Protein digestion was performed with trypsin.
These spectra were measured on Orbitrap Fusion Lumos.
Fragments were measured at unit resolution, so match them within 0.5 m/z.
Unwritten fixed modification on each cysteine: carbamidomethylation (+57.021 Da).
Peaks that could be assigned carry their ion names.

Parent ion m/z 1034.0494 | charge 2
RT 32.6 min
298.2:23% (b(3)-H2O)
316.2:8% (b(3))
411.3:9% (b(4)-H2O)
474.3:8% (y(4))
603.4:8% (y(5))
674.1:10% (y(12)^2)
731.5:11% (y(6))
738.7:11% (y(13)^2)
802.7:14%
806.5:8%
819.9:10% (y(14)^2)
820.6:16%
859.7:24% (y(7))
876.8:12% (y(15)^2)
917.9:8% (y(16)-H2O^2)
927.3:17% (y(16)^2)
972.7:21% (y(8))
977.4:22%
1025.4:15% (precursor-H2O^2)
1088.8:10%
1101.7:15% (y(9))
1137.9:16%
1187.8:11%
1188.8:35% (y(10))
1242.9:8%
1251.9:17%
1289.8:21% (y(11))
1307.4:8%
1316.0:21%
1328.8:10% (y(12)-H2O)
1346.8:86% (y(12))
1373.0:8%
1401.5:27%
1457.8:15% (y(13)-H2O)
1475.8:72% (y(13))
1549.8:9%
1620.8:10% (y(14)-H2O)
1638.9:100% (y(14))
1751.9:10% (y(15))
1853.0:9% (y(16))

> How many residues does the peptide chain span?
The peptide has 18 residues.

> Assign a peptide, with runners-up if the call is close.
ITTIYEGTSEIQKEVISR (99%)

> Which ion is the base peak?
At m/z 1638.9 the ion is y(14), which denotes the last 14 residues (YEGTSEIQKEVISR), charge 1+.

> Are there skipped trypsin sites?
1 altogether: after K13.

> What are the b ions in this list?
b3.